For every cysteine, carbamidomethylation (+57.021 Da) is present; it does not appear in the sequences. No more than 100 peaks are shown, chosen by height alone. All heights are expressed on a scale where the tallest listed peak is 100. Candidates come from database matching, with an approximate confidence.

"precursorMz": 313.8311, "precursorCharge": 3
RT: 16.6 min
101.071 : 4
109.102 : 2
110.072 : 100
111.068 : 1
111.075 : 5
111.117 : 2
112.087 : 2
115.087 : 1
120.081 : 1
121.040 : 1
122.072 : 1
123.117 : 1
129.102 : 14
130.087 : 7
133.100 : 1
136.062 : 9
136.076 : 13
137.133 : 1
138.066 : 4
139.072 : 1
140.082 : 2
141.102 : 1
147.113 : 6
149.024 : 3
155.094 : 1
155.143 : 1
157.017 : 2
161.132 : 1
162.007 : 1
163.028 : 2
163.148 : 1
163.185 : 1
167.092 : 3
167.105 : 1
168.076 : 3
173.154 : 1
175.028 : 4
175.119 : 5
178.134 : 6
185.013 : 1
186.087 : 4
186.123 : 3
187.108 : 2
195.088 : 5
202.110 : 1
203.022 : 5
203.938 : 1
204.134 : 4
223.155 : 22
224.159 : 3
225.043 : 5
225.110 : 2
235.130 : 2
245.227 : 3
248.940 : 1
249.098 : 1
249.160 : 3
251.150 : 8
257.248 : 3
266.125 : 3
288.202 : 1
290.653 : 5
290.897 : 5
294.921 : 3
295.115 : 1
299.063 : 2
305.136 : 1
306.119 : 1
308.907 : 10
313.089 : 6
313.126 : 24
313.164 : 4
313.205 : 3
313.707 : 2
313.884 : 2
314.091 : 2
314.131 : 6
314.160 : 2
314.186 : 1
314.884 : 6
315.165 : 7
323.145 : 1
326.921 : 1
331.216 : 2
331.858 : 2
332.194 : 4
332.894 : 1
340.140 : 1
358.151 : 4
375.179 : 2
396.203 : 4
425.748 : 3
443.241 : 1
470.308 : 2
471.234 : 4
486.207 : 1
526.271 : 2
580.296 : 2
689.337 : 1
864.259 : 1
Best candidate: HIYGHQGK (99%)
Modifications: none; Explained intensity: 52%; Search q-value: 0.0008
Peak annotations:
* 110.07 = immonium H
* 223.16 = a(2)
* 129.10 = y(1)-H2O
* 136.08 = immonium Y
* 251.15 = b(2)
* 130.09 = y(1)-NH3
* 147.11 = y(1)
* 111.08 = immonium H M+1
* 195.09 = internal-GH
* 471.23 = b(4)
* 396.20 = b(3)-H2O
* 101.07 = immonium Q
* 186.09 = internal-QG
* 204.13 = y(2)
* 332.19 = y(3)
* 358.15 = internal-YGH
* 167.09 = internal-GH-CO
* 224.16 = a(2) M+1
* 266.13 = internal-HQ
* 186.12 = y(2)-H2O
* 235.13 = y(4)^2
* 526.27 = y(5)
* 187.11 = y(2)-NH3
* 486.21 = internal-YGHQ
* 689.34 = y(6)
* 323.15 = internal-GHQ
* 443.24 = a(4)

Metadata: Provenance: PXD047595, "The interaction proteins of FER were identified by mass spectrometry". Sample: Arabidopsis thaliana. The sample: genotype: FER-GFP transgenic; treatment: FER-GFP pull-down. Enzyme used for proteolysis: trypsin. The instrument in this experiment was Q Exactive Plus; ions were fragmented by HCD.